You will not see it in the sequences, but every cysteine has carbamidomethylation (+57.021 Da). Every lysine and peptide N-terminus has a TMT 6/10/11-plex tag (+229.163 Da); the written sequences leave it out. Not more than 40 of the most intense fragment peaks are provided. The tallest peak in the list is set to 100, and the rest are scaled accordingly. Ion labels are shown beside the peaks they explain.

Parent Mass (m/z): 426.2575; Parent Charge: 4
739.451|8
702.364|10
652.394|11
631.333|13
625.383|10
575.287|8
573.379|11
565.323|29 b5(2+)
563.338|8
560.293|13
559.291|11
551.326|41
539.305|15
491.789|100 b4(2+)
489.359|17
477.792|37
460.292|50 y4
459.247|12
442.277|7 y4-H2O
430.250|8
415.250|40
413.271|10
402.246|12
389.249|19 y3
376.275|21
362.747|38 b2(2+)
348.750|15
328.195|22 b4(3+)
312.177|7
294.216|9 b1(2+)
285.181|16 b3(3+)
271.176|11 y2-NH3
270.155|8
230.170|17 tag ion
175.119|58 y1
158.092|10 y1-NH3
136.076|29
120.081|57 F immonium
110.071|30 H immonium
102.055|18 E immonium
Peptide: KHEEFIATIR
Reliability: confident
Alternatives: n/a
Modified residues: only the fixed ones; Calculated monoisotopic mass: 1700.9979 Da; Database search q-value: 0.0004; Protein: Zinc finger C2HC domain-containing protein 1A (ZC2HC1A, A0A8V0XJ86); Neutral mass: 1701.001 Da

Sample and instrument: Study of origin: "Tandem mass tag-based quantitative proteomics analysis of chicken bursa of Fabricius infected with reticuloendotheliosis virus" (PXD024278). Source organism: Gallus gallus. Recorded for this sample: strain: specific-pathogen-free chicken; material: bursa of Fabricius; fraction: 5. Digestion was done with trypsin. Fragmentation by HCD; spectra measured on Q Exactive Plus.